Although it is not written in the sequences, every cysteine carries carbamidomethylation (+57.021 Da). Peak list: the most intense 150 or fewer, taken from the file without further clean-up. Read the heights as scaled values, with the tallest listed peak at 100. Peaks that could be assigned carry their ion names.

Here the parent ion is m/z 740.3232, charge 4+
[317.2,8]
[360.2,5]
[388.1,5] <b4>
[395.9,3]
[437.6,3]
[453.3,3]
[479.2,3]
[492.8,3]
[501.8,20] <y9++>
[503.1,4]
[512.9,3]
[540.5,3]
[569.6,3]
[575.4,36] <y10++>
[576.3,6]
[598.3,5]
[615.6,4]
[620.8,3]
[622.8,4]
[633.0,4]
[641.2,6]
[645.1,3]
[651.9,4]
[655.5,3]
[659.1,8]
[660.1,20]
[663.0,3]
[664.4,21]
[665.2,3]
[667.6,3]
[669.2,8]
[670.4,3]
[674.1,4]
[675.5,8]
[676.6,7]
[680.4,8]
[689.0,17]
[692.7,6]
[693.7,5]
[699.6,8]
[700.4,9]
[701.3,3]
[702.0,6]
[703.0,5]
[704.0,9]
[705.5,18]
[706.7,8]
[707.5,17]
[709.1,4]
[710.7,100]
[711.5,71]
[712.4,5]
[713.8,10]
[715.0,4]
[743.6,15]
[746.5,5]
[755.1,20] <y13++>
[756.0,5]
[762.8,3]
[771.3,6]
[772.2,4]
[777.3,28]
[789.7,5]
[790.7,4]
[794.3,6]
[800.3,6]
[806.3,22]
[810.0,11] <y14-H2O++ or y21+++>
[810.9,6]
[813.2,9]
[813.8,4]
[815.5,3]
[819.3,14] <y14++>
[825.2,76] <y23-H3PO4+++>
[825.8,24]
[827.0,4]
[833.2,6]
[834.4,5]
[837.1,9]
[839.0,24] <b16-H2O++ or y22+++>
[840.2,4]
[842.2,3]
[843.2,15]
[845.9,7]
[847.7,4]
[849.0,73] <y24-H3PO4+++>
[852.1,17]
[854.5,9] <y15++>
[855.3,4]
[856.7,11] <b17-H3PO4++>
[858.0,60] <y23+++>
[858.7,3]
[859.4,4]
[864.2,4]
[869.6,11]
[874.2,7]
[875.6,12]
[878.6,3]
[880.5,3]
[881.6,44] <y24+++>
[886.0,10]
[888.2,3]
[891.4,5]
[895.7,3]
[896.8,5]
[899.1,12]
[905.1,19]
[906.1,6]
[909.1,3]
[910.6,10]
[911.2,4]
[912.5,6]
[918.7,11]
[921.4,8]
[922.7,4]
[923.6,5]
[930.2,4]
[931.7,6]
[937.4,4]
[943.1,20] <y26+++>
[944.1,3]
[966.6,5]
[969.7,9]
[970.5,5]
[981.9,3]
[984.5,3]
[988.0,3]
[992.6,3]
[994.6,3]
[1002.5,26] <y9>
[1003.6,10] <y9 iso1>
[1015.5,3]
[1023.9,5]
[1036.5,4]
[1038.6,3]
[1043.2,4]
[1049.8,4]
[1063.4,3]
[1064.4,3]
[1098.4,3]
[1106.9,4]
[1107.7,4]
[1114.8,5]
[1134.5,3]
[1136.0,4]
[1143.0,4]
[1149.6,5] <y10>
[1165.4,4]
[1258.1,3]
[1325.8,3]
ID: MGQAGSTIS[Phospho]NSHAQPFDFPDDSQNAKK
Conf.: 0.45
Could also be: MGQAGSTISNS[Phospho]HAQPFDFPDDSQNAKK (prob. 0.20); MGQAGS[Phospho]TISNSHAQPFDFPDDSQNAKK (prob. 0.15); MGQAGST[Phospho]ISNSHAQPFDFPDDSQNAKK (prob. 0.10)
Too few site-determining ions to place the modification firmly.

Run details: The study covers Mus musculus and Rattus norvegicus. Sample details: material: brain membrane fraction; treatment: affinity purification with anti-XKR6; method: Orbitrap Elite, CID top10. Digestion of the proteins employed trypsin. Fragments were measured at unit resolution, so match them within 0.5 m/z.